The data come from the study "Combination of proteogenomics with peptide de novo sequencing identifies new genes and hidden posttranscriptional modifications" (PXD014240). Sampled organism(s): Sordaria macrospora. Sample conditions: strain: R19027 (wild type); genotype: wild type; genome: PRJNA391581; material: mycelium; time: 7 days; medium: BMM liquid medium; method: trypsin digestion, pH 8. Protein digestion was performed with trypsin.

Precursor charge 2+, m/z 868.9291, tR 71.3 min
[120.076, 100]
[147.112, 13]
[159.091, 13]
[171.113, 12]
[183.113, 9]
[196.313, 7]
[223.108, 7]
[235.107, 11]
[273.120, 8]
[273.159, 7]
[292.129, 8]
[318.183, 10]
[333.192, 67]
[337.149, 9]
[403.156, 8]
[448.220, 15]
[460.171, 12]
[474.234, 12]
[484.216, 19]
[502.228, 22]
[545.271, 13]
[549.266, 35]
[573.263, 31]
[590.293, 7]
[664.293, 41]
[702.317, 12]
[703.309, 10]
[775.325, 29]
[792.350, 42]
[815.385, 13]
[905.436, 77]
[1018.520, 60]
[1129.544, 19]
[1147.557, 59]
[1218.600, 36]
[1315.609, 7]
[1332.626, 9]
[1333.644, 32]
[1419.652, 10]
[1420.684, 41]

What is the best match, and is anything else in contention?
LGFSNAELLQDTDWK
Confidence: 99%

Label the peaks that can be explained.
mz,ion
147.11,y1
159.09,Imm-W
171.11,b2
235.11,internal-FS
273.12,internal-SNA
292.13,internal-GFS
318.18,b3
333.19,y2
448.22,y3
502.23,b5-NH3
549.27,y4
573.26,b6-NH3
590.29,b6
664.29,y5
775.33,y6-NH3
792.35,y6
815.39,b8-NH3
905.44,y7
1018.52,y8
1129.54,y9-H2O
1147.56,y9
1218.60,y10
1315.61,y11-NH3

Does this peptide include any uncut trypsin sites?
No site was missed.